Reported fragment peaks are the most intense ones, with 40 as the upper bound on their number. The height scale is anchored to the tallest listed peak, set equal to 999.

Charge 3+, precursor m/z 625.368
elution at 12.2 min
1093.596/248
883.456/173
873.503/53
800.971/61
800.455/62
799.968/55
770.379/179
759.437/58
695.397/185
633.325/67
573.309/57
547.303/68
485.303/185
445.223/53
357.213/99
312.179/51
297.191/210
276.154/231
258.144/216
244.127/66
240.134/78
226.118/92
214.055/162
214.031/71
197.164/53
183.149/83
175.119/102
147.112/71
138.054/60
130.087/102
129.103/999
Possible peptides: {"KLDKPAKPILHNKDEK": "secure, 99%"}
Modifications: none
Molecular formula: C84H144N24O24
Calculated monoisotopic mass: 1873.0785 Da
Matched intensity: 77%
Precursor neutral mass: 1873.082 Da
Peak assignments: 129.103 [y1-H2O] | 1093.596 [y9] | 276.154 [y2] | 258.144 [y2-H2O] | 297.191 [KPA internal] | 485.303 [b4] | 695.397 [y12++] | 770.379 [y6] | 883.456 [y7] | 130.087 [y1-NH3] | 357.213 [b3] | 147.112 [y1] | 547.303 [y9++] | 633.325 [y5] | 244.127 [DK internal] | 759.437 [y13++] | 799.968 [b14++] | 873.503 [y15++]

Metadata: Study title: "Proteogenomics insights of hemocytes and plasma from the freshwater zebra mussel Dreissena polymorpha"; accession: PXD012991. Species: Dreissena polymorpha. Proteogenomic study of zebra mussel hemolymph combining RNA-seq-derived protein databases with shotgun proteomics to discover immune proteins in hemocytes and plasma. Four hemolymph-derived protein samples were analysed. The sample was digested using trypsin. Recorded on Q Exactive.